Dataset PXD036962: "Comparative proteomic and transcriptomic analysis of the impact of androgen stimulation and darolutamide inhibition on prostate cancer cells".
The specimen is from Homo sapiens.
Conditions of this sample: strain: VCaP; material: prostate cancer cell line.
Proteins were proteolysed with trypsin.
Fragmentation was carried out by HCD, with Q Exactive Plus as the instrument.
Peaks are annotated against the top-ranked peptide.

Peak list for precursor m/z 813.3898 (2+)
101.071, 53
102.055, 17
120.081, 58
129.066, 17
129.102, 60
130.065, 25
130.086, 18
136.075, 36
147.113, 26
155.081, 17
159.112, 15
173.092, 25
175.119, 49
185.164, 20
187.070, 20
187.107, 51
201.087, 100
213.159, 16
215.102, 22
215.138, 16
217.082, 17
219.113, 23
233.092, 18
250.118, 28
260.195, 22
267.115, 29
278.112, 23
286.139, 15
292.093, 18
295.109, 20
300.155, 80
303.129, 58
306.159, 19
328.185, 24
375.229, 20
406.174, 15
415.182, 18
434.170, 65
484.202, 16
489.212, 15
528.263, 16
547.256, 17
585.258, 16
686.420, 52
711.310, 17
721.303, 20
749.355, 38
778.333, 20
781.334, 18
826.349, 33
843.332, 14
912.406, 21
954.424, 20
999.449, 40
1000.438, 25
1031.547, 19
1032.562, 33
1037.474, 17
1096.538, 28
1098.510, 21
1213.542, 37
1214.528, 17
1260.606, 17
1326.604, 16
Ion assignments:
* 147.113 = y_1+
* 260.195 = y_2+
* 375.229 = y_3+
* 749.355 = y_7+
* 912.406 = y_8+
* 999.449 = y_9+
* 1098.510 = y_10+
* 1213.542 = y_11+
* 1326.604 = y_12+
* 201.087 = b_2+
* 300.155 = b_3+
* 528.263 = b_5+
* 129.102 = y_1-H2O+
* 130.086 = y_1-NH3+
* 173.092 = a_2+
* 328.185 = int(VID)
* 415.182 = int(ADDL)
* 102.055 = immonium E
* 136.075 = immonium Y
Peptide: AEVIDVSYGMADDLK (0.99)
PTMs: none
Bonds covered: 10 of 14
Organism: Homo sapiens
Order not fixed by the main ion series: A1-E2, G9-D12